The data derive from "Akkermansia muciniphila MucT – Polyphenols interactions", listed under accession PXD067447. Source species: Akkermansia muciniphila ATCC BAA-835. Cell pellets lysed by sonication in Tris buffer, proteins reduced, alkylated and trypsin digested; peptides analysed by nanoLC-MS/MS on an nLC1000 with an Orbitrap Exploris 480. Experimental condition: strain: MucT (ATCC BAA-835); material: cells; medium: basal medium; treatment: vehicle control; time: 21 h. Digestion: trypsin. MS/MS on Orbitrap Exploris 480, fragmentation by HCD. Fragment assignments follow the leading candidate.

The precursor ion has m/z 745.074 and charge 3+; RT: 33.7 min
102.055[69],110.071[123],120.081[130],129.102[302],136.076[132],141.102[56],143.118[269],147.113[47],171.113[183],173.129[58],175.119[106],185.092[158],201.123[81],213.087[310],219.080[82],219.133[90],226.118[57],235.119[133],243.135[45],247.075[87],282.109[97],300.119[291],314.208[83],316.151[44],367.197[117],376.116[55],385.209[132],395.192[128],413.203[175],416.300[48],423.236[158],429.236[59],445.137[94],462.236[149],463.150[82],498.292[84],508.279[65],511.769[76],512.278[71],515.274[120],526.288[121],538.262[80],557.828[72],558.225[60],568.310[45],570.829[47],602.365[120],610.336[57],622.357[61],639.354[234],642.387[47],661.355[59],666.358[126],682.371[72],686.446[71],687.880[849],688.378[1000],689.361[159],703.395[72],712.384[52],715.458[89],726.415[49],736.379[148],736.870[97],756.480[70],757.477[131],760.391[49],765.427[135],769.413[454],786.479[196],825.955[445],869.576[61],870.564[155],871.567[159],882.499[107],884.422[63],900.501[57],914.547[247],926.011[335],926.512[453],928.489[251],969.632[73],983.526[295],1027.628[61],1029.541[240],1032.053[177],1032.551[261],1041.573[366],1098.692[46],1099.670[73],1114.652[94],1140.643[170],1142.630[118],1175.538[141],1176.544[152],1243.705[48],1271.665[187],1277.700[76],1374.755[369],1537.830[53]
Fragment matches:
175.119	y1
423.236	y3
538.262	y4
666.358	y5
765.427	y6
928.489	y7
1041.573	y8
1140.643	y9
570.829	y9++
1277.700	y10
639.354	y10++
1374.755	y11
687.880	y11++
1537.830	y12
769.413	y12++
825.955	y13++
882.499	y14++
926.011	y15++
983.526	y16++
1032.053	y17++
171.113	b2
143.118	a2
282.109	internal PDS-H2O
300.119	internal PDS
314.208	internal SIL
316.151	internal DSI
413.203	internal PDSI
429.236	internal DSIL
526.288	internal PDSIL
610.336	internal PHVLY
110.071	imm(H)
120.081	imm(F)
136.076	imm(Y)
688.378	y11++ iso1
926.512	y15++ iso1
1032.551	y17++ iso1
Peptide call: VAPDSILYPHVLYVKDTFR
Reliability: 0.99
Other contenders: n/a
Calculated mass: 2232.1943 Da
Intensity explained: 56%
Bond coverage: 16 of 18
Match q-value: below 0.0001
Source protein: GCN5-related N-acetyltransferase (Amuc_0373, B2UNA0)
Residues: 164-182
Order taken from the database: V1-A2, T17-F18